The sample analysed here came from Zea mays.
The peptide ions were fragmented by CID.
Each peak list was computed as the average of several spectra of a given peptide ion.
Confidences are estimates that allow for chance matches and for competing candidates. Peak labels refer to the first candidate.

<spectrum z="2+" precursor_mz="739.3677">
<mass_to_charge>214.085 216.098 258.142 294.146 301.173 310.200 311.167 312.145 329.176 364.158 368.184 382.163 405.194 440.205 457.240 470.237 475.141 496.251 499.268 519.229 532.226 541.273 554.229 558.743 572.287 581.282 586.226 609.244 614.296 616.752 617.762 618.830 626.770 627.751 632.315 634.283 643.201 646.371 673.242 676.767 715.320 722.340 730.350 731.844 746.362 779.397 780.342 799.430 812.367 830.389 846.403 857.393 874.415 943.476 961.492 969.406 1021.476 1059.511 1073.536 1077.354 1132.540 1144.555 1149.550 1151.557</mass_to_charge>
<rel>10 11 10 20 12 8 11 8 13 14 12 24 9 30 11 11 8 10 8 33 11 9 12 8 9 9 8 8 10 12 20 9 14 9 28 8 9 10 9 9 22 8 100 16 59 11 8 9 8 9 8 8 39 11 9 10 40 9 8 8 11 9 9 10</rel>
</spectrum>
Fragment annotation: 405.19 y3, 519.23 y4, 632.32 y5, 746.36 y6, 874.42 y7, 1021.48 y8, 1149.55 y9, 216.10 b2, 329.18 b3, 457.24 b4, 846.40 b7, 1073.54 b9, 258.14 y2-18, 614.30 y5-18, 857.39 y7-17, 1132.54 y9-17, 311.17 b3-18, 312.15 b3-17, 440.21 b4-17, 715.32 b6-17, 301.17 a3, 730.35 p-18^2, 470.24 int QNLN
ID: QSLQFQNLNEEK (prob. 99%)
Monoisotopic mass: 1476.7209 Da | Intensity explained: 54% | Residues whose order the peaks leave open: Q1-S2, E10-K12